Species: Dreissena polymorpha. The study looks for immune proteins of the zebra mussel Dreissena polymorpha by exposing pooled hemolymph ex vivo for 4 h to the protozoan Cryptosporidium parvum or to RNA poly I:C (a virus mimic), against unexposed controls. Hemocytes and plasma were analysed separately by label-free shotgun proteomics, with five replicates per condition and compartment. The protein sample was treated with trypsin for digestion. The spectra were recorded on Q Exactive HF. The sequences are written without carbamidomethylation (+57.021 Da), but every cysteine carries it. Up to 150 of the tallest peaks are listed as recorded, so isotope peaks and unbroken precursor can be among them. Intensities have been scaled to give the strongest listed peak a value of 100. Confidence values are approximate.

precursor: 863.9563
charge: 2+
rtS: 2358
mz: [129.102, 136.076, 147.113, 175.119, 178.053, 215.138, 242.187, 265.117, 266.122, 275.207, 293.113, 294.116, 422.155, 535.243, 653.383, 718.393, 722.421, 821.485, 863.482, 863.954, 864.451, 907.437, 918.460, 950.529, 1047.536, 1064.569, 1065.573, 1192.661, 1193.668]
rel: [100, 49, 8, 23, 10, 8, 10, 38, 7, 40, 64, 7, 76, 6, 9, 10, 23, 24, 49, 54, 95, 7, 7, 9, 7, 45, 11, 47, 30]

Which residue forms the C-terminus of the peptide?
Lysine (K)

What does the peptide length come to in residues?
It has 14 residues.

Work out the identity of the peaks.
* 129.102 = y1-H2O
* 864.451 = p++ M+1
* 422.155 = b3
* 293.113 = b2
* 863.954 = p++
* 136.076 = Y immonium
* 1192.661 = y10
* 1064.569 = y9
* 275.207 = y2
* 265.117 = a2
* 1193.668 = y10 M+1
* 821.485 = y7
* 722.421 = y6
* 1065.573 = y9 M+1
* 242.187 = int. IK
* 950.529 = y8
* 653.383 = y11++
* 147.113 = y1
* 266.122 = a2 M+1
* 1047.536 = y9-NH3
* 294.116 = b2 M+1
* 535.243 = b4

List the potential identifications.
YEEIKNEVGNYIKK
Match probability: 99%